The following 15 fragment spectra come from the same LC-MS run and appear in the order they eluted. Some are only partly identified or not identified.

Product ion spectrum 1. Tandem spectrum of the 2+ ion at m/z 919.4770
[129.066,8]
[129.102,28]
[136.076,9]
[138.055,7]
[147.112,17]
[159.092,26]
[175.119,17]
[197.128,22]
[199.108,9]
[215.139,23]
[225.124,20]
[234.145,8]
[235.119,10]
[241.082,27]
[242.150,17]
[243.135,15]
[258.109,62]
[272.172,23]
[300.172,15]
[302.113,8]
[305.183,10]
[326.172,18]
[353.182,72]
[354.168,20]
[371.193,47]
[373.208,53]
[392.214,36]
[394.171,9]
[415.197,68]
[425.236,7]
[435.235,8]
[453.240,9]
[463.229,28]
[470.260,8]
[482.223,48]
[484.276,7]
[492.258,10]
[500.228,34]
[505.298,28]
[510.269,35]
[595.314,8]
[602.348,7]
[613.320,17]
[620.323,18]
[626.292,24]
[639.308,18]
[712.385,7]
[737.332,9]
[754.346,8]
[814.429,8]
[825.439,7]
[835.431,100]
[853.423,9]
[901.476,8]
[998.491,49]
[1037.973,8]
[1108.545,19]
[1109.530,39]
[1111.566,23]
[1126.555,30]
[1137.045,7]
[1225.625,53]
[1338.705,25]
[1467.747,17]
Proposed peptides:
1. QIELENLQEQATH[Oxidation]LR | 65%
Fragment assignments: 175.12 [y1], 225.12 [b2-NH3], 242.15 [b2], 353.18 [b3-H2O], 354.17 [b3-NH3], 371.19 [b3], 470.26 [internal-LENL], 484.28 [b4], 595.31 [b5-H2O], 613.32 [b5], 853.42 [y7-NH3], 1467.75 [y12]

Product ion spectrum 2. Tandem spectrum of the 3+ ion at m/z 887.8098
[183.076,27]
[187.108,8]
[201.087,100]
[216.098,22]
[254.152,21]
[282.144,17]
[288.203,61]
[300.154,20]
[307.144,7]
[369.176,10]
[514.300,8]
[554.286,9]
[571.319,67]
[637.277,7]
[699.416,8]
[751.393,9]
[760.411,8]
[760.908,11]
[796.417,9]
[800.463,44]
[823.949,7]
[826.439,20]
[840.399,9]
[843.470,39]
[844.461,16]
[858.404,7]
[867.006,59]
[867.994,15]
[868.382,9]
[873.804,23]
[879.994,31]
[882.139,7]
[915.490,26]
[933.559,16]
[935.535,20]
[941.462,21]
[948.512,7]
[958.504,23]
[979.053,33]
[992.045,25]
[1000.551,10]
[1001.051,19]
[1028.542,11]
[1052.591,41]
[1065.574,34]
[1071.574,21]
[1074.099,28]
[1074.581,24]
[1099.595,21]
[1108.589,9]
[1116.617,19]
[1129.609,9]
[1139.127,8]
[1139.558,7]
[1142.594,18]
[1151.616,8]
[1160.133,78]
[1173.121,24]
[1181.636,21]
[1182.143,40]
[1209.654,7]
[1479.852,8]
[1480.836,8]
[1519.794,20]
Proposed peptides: unidentified

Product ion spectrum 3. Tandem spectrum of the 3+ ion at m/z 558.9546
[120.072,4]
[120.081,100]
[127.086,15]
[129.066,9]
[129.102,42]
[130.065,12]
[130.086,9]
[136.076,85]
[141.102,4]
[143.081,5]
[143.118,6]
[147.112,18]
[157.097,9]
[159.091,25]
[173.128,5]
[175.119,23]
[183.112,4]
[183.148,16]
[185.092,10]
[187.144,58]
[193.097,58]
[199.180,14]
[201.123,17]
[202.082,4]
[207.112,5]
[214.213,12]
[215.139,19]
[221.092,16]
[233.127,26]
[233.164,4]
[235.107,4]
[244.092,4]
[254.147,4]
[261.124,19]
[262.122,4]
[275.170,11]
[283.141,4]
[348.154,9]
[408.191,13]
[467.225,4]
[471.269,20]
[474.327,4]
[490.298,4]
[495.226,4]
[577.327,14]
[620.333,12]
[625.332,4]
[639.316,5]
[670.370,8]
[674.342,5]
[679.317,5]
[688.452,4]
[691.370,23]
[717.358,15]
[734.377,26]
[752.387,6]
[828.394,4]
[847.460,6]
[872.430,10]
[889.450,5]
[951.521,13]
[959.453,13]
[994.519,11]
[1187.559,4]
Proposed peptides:
1. GYISPYFINSSK[Carbamyl]GAK | 50%
Fragment assignments: 120.08 [immonium F], 129.07 [internal-GA], 129.10 [y1-H2O], 130.09 [y1-NH3], 136.08 [immonium Y], 147.11 [y1], 157.10 [internal-SP-CO], 185.09 [internal-SP], 193.10 [a2], 201.12 [y2-NH3], 202.08 [internal-NS], 221.09 [b2], 233.13 [internal-PY-CO], 261.12 [internal-PY], 275.17 [y3], 348.15 [internal-SPY], 408.19 [internal-PYF], 495.23 [internal-SPYF], 620.33 [y6], 734.38 [y7], 828.39 [b7], 847.46 [y8], 994.52 [y9]

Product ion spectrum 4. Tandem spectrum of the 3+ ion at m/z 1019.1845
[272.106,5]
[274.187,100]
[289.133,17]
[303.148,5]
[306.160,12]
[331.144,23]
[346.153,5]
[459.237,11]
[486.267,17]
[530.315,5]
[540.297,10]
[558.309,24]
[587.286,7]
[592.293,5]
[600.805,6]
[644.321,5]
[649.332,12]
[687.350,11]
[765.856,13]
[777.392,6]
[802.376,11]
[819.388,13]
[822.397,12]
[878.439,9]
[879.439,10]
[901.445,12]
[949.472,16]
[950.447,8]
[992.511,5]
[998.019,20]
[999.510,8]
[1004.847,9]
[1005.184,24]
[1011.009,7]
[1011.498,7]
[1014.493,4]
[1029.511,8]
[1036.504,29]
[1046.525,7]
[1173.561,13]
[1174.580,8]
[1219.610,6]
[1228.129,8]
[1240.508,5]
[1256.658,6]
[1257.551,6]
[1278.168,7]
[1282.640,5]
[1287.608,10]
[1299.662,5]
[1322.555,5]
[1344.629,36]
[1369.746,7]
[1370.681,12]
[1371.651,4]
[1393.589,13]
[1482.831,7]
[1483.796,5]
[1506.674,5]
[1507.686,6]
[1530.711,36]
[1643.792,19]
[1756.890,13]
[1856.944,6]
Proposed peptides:
1. LGC[Carbamidomethyl]KVEDVQK[Carbamyl]VIIWGNHSATQYPDVR | 90%
Bond coverage: 21 of 25
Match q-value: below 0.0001
Fragment assignments: 274.19 [y2], 289.13 [internal-C[Carbamidomethyl]K], 303.15 [a3], 331.14 [b3], 346.15 [internal-GC[Carbamidomethyl]K], 459.24 [b4], 486.27 [y4], 530.32 [a5], 540.30 [b5-H2O], 558.31 [b5], 587.29 [y10²⁺], 592.29 [b10-NH3²⁺], 600.81 [b10²⁺], 649.33 [y5], 687.35 [b6], 765.86 [y13²⁺], 777.39 [y6], 802.38 [b7], 822.40 [y14²⁺], 878.44 [y7], 879.44 [y7 13C], 901.45 [b8], 949.47 [y8], 1011.50 [b9-H2O], 1029.51 [b9], 1036.50 [y9], 1173.56 [y10], 1282.64 [b11-NH3], 1287.61 [y11], 1299.66 [b11], 1344.63 [y12], 1530.71 [y13], 1643.79 [y14], 1756.89 [y15]

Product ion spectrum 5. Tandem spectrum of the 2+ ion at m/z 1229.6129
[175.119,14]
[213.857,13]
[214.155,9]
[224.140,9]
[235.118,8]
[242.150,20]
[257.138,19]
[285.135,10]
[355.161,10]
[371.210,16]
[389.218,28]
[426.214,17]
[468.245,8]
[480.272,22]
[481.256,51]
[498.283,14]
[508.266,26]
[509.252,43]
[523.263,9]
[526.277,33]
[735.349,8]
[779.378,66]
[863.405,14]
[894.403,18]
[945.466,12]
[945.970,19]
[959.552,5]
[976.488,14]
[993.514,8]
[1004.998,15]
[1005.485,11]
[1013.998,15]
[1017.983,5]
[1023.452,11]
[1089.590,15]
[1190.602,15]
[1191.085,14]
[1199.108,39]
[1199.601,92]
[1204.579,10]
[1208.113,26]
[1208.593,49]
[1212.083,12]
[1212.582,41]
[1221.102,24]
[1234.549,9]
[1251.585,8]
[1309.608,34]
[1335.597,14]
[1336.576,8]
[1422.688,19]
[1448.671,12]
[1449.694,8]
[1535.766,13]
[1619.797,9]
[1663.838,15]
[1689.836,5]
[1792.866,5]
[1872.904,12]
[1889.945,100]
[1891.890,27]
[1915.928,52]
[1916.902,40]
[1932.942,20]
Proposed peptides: unassigned

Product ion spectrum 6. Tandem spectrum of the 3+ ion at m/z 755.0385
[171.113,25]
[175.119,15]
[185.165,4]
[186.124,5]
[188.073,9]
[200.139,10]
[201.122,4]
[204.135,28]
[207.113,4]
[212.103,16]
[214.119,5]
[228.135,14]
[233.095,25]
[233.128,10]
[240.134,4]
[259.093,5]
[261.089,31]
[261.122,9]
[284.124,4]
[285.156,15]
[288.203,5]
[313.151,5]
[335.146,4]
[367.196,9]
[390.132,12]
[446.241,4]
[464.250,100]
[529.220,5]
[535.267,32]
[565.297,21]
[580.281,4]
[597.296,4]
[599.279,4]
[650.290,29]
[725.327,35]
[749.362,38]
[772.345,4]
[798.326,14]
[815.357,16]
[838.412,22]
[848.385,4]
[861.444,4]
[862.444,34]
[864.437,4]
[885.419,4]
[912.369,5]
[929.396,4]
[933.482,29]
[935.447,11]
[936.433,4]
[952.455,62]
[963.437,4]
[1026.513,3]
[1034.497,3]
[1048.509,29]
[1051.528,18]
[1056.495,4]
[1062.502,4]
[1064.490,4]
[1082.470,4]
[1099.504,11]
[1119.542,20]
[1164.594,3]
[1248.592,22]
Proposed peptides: none found

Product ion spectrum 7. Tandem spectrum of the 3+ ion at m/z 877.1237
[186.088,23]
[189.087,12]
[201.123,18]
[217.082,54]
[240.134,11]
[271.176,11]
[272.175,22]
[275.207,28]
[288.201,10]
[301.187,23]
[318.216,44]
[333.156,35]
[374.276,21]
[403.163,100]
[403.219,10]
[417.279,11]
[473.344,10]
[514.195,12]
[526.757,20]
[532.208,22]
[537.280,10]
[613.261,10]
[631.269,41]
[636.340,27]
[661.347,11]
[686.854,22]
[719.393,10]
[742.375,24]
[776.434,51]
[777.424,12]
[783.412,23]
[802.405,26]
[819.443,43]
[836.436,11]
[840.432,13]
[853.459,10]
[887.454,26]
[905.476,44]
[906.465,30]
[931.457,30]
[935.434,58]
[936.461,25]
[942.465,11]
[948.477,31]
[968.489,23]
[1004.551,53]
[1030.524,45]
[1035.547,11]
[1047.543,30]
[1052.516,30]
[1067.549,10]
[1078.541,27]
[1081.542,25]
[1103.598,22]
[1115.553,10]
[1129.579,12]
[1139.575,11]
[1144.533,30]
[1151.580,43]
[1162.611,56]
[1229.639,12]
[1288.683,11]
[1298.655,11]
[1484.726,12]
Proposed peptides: none found

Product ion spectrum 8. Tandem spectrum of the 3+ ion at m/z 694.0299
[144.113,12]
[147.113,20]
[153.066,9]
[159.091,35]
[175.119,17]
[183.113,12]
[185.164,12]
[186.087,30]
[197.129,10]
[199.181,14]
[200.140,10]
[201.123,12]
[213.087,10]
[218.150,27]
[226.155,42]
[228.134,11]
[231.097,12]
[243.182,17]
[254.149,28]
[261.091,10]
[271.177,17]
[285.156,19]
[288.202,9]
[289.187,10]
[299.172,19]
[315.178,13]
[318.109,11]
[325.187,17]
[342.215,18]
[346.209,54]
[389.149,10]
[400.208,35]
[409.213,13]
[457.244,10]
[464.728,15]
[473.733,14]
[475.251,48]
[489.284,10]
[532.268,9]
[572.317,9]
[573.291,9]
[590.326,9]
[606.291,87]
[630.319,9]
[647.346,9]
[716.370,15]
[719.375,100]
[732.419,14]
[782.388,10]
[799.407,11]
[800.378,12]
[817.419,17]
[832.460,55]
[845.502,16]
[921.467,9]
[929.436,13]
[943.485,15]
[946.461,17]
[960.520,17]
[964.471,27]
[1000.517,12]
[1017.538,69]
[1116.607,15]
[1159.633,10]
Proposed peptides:
1. [Carbamyl]-KVAFTGSTEVGQLIMEGAAK | 70%
2. K[Carbamyl]VAFTGSTEVGQLIMEGAAK | 15%
Protein match: Omega-crystallin (DPMN_143512, A0A9D4GGH5)
Fragment assignments under the best match: 144.11 [a1], 147.11 [y1], 186.09 [internal-GQ], 200.14 [y2-H2O], 201.12 [y2-NH3], 213.09 [internal-TE-H2O], 218.15 [y2], 231.10 [internal-TE], 243.18 [a2], 254.15 [b2-NH3], 261.09 [internal-ME], 271.18 [b2], 285.16 [internal-VGQ], 289.19 [y3], 299.17 [internal-GQL], 318.11 [internal-MEG], 325.19 [b3-NH3], 342.22 [b3], 346.21 [y4], 389.15 [internal-MEGA], 409.21 [b8-H2O²⁺], 457.24 [y5-H2O], 473.73 [b9-H2O²⁺], 475.25 [y5], 489.28 [b4], 572.32 [b5-H2O], 590.33 [b5], 606.29 [y6], 630.32 [b6-NH3], 647.35 [b6], 716.37 [b7-H2O], 719.38 [y7], 817.42 [b8-H2O], 832.46 [y8], 943.49 [y9-NH3], 946.46 [b9-H2O], 960.52 [y9], 964.47 [b9], 1000.52 [y10-NH3], 1017.54 [y10], 1116.61 [y11]

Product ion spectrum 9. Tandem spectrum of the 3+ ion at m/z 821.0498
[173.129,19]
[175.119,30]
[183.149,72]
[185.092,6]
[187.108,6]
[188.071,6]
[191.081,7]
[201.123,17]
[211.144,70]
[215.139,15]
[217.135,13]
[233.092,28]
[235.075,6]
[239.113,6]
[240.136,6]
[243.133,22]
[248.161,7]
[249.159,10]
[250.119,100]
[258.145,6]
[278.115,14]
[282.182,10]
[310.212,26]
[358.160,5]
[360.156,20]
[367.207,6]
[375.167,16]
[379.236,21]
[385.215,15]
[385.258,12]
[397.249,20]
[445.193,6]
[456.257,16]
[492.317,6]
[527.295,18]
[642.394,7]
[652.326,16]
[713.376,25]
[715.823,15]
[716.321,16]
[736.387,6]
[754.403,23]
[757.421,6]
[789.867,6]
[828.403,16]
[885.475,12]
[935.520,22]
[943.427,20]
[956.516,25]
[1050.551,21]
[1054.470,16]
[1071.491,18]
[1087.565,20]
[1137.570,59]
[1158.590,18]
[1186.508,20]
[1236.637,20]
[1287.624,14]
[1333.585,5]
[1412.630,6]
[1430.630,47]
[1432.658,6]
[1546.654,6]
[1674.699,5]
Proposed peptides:
1. NYPIVSIEDPFDQDDWAAHTK | 75%
Fragment assignments: 248.16 [y2], 250.12 [a2], 278.12 [b2], 310.21 [internal-PIV], 358.16 [internal-IED], 360.16 [internal-DPF], 367.21 [y3-H2O], 375.17 [b3], 385.22 [y3], 445.19 [internal-SIED], 456.26 [y4], 527.30 [y5], 713.38 [y6], 715.82 [y12²⁺], 716.32 [y12²⁺ 13C], 828.40 [y7], 943.43 [y8], 1054.47 [y9-NH3], 1071.49 [y9], 1186.51 [y10], 1333.59 [y11], 1412.63 [y12-H2O], 1430.63 [y12], 1674.70 [y14]

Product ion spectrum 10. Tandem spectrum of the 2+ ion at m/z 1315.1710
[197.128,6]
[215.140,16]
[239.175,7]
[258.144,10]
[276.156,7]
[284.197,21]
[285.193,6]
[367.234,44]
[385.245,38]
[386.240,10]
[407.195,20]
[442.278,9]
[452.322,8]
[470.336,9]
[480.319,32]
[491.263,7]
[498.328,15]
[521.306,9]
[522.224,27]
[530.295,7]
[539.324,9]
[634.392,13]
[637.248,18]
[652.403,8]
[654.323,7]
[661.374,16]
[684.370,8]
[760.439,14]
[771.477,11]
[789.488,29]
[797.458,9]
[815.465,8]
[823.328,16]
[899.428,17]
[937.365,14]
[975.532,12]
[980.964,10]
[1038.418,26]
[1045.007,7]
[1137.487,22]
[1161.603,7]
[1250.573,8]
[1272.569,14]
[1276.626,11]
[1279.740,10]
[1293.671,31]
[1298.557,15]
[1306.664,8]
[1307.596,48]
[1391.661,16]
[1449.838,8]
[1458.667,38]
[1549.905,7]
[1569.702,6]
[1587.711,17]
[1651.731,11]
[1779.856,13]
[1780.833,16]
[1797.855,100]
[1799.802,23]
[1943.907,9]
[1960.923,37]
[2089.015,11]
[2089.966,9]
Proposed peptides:
1. GILTLKYPIEH[Carbamidomethyl]GIVTNWDDMEK | 70%
2. GILTLKYPIE[Carbamidomethyl]HGIVTNWDDMEK | 5%
Fragment assignments under the best match: 258.14 [y2-H2O], 276.16 [y2], 284.20 [b3], 367.23 [b4-H2O], 385.25 [b4], 407.20 [y3], 470.34 [a5], 480.32 [b5-H2O], 498.33 [b5], 522.22 [y4], 637.25 [y5], 771.48 [b7-H2O], 789.49 [b7], 823.33 [y6], 937.37 [y7], 1038.42 [y8], 1137.49 [y9], 1250.57 [y10], 1306.66 [precursor-NH3²⁺], 1307.60 [y11]

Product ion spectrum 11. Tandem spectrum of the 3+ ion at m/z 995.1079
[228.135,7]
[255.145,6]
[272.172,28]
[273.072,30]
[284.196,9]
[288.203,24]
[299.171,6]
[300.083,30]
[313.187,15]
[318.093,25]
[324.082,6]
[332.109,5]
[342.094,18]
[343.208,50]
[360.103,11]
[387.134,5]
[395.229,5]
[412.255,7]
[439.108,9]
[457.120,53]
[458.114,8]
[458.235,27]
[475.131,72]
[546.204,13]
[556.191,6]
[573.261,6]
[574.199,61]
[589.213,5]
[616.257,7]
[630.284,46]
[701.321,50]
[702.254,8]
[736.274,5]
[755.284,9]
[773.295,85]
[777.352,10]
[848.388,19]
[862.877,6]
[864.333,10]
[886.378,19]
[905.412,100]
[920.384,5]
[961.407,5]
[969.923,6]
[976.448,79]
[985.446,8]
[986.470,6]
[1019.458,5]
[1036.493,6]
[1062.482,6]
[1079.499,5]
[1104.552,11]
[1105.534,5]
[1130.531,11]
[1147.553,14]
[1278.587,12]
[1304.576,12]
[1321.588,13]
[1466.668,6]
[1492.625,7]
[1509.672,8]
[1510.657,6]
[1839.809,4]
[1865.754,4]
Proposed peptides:
1. MADDGDVAALVVDNGSGMC[Carbamidomethyl]KAGFAGDDAPR as its M+1 isotope | 80%
2. MADDGDVAALVVDN[Deamidated]GSGMC[Carbamidomethyl]KAGFAGDDAPR | 5%
Protein match: Uncharacterized protein (DPMN_090898, A0A9D4L125)
Fragment assignments under the best match: 255.15 [y2-NH3], 272.17 [y2], 284.20 [internal-ALV], 343.21 [y3], 458.24 [y4], 573.26 [y5], 630.28 [y6], 701.32 [y7], 848.39 [y8], 905.41 [y9], 976.45 [y10], 1104.55 [y11]

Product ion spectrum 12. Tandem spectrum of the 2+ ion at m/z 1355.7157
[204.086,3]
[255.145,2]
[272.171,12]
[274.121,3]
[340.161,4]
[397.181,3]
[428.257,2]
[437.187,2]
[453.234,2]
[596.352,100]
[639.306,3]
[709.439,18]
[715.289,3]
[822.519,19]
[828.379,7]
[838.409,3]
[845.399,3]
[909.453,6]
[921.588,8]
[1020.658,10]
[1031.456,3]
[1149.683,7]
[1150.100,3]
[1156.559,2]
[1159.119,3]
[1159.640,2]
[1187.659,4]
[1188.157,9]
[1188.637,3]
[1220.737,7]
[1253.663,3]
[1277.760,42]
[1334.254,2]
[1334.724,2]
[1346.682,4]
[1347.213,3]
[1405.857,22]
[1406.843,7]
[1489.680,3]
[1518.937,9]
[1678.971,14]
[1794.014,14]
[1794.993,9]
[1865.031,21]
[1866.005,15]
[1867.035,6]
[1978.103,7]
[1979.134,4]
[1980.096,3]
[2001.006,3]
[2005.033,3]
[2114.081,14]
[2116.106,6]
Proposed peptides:
1. GFMGPNQLADC[Carbamidomethyl]LKGAEVVLIPAGVPR as its M+1 isotope | 99%
Bond coverage: 18 of 25
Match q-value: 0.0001
Protein match: Malate dehydrogenase (DPMN_015917, A0A9D4S426)
Fragment assignments: 255.15 [y2-NH3], 272.17 [y2], 274.12 [internal-C[Carbamidomethyl]L], 340.16 [internal-PNQ], 397.18 [internal-GPNQ], 428.26 [y4], 596.35 [y6], 639.31 [internal-PNQLAD], 709.44 [y7], 715.29 [b7-NH3], 822.52 [y8], 828.38 [b8-NH3], 845.40 [b8], 921.59 [y9], 1020.66 [y10], 1031.46 [b10], 1149.68 [y11], 1159.12 [y22²⁺], 1187.66 [y23²⁺], 1188.16 [y23²⁺ 13C], 1220.74 [y12], 1277.76 [y13], 1346.68 [precursor-NH3²⁺], 1405.86 [y14], 1489.68 [b14], 1518.94 [y15], 1678.97 [y16], 1794.01 [y17], 1865.03 [y18], 1978.10 [y19], 2001.01 [b19], 2114.08 [b20]

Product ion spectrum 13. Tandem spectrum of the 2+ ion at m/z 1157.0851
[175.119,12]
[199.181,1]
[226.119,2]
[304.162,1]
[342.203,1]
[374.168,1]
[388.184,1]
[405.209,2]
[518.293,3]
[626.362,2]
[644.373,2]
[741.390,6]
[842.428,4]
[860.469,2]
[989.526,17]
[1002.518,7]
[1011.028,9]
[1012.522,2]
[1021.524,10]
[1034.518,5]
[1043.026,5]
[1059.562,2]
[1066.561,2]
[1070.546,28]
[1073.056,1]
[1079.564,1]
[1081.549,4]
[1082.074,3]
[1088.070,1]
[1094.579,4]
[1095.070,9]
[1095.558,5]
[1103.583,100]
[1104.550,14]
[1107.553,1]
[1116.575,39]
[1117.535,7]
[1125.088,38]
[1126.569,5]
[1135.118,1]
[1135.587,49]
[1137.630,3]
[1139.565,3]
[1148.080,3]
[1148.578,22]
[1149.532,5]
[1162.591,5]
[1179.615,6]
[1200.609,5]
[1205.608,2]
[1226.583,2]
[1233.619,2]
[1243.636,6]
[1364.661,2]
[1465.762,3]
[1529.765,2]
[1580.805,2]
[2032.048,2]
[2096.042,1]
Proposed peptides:
1. LDLAGRDLTDYMM[Oxidation]K[Carbamyl]ILTER | 80%
2. LDLAGRDLTDYM[Oxidation]MK[Carbamyl]ILTER | 10%
Fragment assignments under the best match: 175.12 [y1], 304.16 [y2], 342.20 [b3], 388.18 [y3-NH3], 405.21 [y3], 518.29 [y4], 626.36 [b6], 741.39 [b7], 1011.03 [y17-CH4SO²⁺], 1034.52 [y17-NH3²⁺], 1043.03 [y17²⁺], 1070.55 [b10], 1125.09 [precursor-CH4SO²⁺], 1148.08 [precursor-H2O²⁺], 1148.58 [precursor-NH3²⁺], 1179.62 [y9-CH4SO], 1226.58 [y9-NH3], 1233.62 [b11], 1364.66 [b12]

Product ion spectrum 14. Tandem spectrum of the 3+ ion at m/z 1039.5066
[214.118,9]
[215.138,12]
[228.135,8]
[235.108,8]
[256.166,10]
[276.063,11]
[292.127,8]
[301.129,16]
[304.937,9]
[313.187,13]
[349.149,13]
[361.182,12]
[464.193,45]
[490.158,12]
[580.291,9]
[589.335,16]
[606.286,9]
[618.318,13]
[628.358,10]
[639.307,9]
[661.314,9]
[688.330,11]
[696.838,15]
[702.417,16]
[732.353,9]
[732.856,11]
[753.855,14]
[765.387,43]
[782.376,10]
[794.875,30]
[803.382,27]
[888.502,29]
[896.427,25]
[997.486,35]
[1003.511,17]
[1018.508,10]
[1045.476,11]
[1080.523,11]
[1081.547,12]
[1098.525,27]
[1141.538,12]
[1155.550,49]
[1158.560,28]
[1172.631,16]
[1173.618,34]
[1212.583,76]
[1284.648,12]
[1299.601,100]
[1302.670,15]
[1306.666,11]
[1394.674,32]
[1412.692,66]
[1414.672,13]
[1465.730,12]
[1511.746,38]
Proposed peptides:
1. C[Carbamidomethyl]DVDIRK[Carbamyl]DLYANVVLSGGTTMFSGIADR | 85%
Bond coverage: 18 of 27
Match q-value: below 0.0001
Protein match: Actin (DPMN_090958, A0A9D4QYS5)
Fragment assignments: 214.12 [internal-NV], 235.11 [internal-YA], 276.06 [b2], 292.13 [internal-FSG], 313.19 [internal-NVV], 349.15 [internal-YAN], 361.18 [y3], 490.16 [b4], 618.32 [y6], 661.31 [b10²⁺], 688.33 [b11-NH3²⁺], 696.84 [b11²⁺], 753.86 [b12²⁺], 765.39 [y7], 794.88 [b13-NH3²⁺], 803.38 [b13²⁺], 896.43 [y8], 997.49 [y9], 1045.48 [b8], 1080.52 [y10-H2O], 1098.53 [y10], 1141.54 [b9-NH3], 1155.55 [y11], 1158.56 [b9], 1212.58 [y12], 1299.60 [y13], 1394.67 [y14-H2O], 1412.69 [y14], 1511.75 [y15]

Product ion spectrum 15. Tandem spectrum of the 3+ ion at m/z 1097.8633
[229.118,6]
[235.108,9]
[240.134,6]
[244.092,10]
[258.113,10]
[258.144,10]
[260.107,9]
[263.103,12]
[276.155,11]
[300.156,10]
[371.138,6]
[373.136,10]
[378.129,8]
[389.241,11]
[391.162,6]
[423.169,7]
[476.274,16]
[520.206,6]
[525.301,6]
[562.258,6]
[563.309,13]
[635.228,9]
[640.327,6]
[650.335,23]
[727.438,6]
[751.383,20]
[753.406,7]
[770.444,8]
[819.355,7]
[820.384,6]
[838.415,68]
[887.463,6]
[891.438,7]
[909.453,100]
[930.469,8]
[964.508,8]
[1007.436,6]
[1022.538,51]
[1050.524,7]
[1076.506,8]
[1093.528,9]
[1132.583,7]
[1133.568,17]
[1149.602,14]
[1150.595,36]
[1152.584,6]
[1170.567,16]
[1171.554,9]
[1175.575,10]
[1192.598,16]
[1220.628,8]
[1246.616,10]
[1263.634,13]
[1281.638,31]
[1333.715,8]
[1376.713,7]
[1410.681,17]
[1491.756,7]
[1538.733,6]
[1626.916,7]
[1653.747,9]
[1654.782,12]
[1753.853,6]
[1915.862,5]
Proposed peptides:
1. DIKEK[Carbamyl]LC[Carbamidomethyl]YVALDFDQEMQIASTSSSLEK | 50%
2. DIK[Carbamyl]EKLC[Carbamidomethyl]YVALDFDQEMQIASTSSSLEK | 40%
Protein match: Actin (DPMN_090930, A0A9D4KZI6)
Fragment assignments under the best match: 229.12 [b2], 235.11 [internal-DF-CO], 244.09 [internal-DQ], 258.14 [y2-H2O], 260.11 [internal-MQ], 263.10 [internal-DF], 276.16 [y2], 300.16 [internal-ALD], 373.14 [internal-DQE], 378.13 [internal-DFD], 389.24 [y3], 391.16 [internal-FDQ], 423.17 [internal-C[Carbamidomethyl]YV], 476.27 [y4], 520.21 [internal-FDQE], 563.31 [y5], 640.33 [b5-NH3], 650.34 [y6], 751.38 [y7], 753.41 [b6-NH3], 770.44 [b6], 838.42 [y8], 891.44 [y9-H2O], 909.45 [y9], 930.47 [b7], 1022.54 [y10], 1076.51 [b8-NH3], 1093.53 [b8], 1132.58 [y11-H2O], 1133.57 [y11-NH3], 1150.60 [y11], 1175.58 [b9-NH3], 1192.60 [b9], 1246.62 [b10-NH3], 1263.63 [b10], 1281.64 [y12], 1376.71 [b11], 1410.68 [y13], 1491.76 [b12], 1538.73 [y14], 1653.75 [y15], 1753.85 [b14], 1915.86 [y17]

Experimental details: The sample under study is from Dreissena polymorpha. Digestion enzyme: trypsin. Data acquired on Q Exactive HF.